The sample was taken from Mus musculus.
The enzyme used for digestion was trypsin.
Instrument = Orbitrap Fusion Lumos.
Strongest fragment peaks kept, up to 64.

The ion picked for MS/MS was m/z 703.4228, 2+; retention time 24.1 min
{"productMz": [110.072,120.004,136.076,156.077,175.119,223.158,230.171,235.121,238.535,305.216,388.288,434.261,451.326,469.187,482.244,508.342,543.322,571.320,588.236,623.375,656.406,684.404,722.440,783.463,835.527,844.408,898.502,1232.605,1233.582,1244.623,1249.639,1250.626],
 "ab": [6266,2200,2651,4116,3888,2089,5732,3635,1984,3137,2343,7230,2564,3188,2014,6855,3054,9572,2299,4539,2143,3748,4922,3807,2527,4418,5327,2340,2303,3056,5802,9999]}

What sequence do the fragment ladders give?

With m/z 703.4228 and charge 2+, the precursor has a neutral mass of 1404.831 Da.

y series, read from the C-terminus, starting from water plus a proton (19.018):
y1 451.326: +432.308 = K(+304.21)
y2 508.342: +57.016 = G
y3 623.375: +115.033 = D
y4 722.440: +99.065 = V
y5 835.527: +113.087 = L/I
Whole peptide (MH+) minus the last y ion: 570.31 = a gap that may be E + H, after taking off the terminal +304.21 (this step gives no order)

Starting from a proton (1.007), the b series reads from the N-terminus:
b1 434.261: +433.254 = E with the terminal +304.21
b2 571.320: +137.059 = H
b3 684.404: +113.084 = L/I
b4 783.463: +99.059 = V
b5 898.502: +115.039 = D
Between the last b ion and the whole peptide (MH+ - H2O): 489.33 = a gap that may be G + K(+304.21) (this step gives no order)

Result: (tmtpro)-EHLVDGK(tmtpro), 1404.822 Da (calculated). Caveat: nothing in these steps tells L from I.

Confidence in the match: 99%
Peak assignments: imm(H) = 110.072 | intact tag = 305.216 | b1 = 434.261 | y1 = 451.326 | y2 = 508.342 | a2 = 543.322 | b2 = 571.320 | y3 = 623.375 | a3 = 656.406 | b3 = 684.404 | y4 = 722.440 | b4 = 783.463 | y5 = 835.527 | b5 = 898.502